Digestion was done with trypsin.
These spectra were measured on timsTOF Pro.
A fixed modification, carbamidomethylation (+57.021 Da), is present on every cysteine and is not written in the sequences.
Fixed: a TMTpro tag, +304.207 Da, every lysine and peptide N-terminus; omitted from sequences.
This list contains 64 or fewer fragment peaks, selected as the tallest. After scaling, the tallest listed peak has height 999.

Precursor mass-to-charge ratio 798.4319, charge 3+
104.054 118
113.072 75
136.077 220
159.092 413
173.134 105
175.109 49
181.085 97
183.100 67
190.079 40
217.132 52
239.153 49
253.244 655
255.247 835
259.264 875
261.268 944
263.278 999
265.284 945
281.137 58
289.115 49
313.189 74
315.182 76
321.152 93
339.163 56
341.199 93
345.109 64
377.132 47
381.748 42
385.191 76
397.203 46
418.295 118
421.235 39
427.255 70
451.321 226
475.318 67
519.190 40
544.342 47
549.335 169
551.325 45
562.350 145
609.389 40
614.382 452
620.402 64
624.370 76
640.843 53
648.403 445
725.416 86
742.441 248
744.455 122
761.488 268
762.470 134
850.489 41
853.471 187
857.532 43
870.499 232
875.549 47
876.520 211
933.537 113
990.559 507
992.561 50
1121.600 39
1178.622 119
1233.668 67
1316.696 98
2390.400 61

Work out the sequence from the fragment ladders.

Precursor at m/z 798.4319 and 3+, hence neutral mass 2392.274 Da.

y series | from C-terminus | start H2O + H+ (19.018):
y1 451.321: +432.303 = K(+304.21)
y2 614.382: +163.061 = Y
y3 742.441: +128.059 = Q
y4 870.499: +128.058 = Q
The last y ion falls 1522.78 short of MH+, which corresponds to a gap (residues unknown)

From a start of one proton (1.007), the b ions read from the N-terminal end:
b1 418.295: +417.288 = L/I with the terminal +304.21
b2 549.335: +131.040 = M
b3 648.403: +99.068 = V
b4 761.488: +113.085 = L/I
b5 876.520: +115.032 = D
b6 933.537: +57.017 = G
b7 990.559: +57.022 = G
b8 1121.600: +131.041 = M
b9 1178.622: +57.022 = G

From b 1178.622, y 870.499 and the neutral mass: 345.17 = a gap (residues unknown)

So far the sequence reads LMVLDGGMG{345.17}QQYK, with masses in place of the unread parts. Mass does not tell L from I, so L stands for either.

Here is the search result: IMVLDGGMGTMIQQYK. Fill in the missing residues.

TMI weighs 345.172, for the gap of 345.17.
Peptide mass: 2392.281 Da (calculated).

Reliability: 99%
Peak annotations:
| m/z | ion |
|---|---|
| 104.05 | Imm-M |
| 136.08 | Imm-Y |
| 418.30 | b1 |
| 451.32 | y1 |
| 549.34 | b2 |
| 614.38 | y2 |
| 648.40 | b3 |
| 725.42 | y3-NH3 |
| 742.44 | y3 |
| 761.49 | b4 |
| 853.47 | y4-NH3 |
| 870.50 | y4 |
| 876.52 | b5 |
| 933.54 | b6 |
| 990.56 | b7 |
| 1121.60 | b8 |
| 1178.62 | b9 |